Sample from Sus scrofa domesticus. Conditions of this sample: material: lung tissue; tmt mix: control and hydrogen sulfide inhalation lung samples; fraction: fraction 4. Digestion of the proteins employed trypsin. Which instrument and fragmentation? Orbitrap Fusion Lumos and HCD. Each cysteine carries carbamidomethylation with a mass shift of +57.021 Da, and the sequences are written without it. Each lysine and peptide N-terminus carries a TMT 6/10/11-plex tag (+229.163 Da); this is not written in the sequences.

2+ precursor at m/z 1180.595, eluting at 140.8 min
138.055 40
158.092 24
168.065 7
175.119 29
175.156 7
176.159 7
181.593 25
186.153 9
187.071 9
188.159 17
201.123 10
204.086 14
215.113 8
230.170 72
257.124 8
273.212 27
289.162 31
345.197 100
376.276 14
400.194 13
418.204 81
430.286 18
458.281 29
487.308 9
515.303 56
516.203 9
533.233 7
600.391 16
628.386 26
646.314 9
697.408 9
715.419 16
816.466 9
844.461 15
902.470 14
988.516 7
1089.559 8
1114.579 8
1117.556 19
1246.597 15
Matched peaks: y1-17 158.09, y1 175.12, GE internal 187.07, LS internal 201.12, y2-17 215.11, cleaved tag 230.17, NAA internal 257.12, y3 289.16, b1 345.20, y4-18 400.19, y4 418.20, a2 430.29, b2 458.28, a3 487.31, b3 515.30, y5-17 516.20, y5 533.23, a4 600.39, b4 628.39, y6 646.31, b5-18 697.41, b5 715.42, a6 816.47, b6 844.46, b8 988.52, a9 1089.56, y11 1114.58, b9 1117.56, b10 1246.60
Proposed peptides:
- DLGLSESGEEVNAAILDEGGR	0.99
Mods: only the fixed ones
Molecular formula: C95[13C]4H163N26[15N]O39
Calculated mass: 2359.1706 Da
Bonds covered: 14 of 20
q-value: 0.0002
Measured neutral mass: 2359.175 Da
Residues the ladder does not order: S7-G8, V11-I15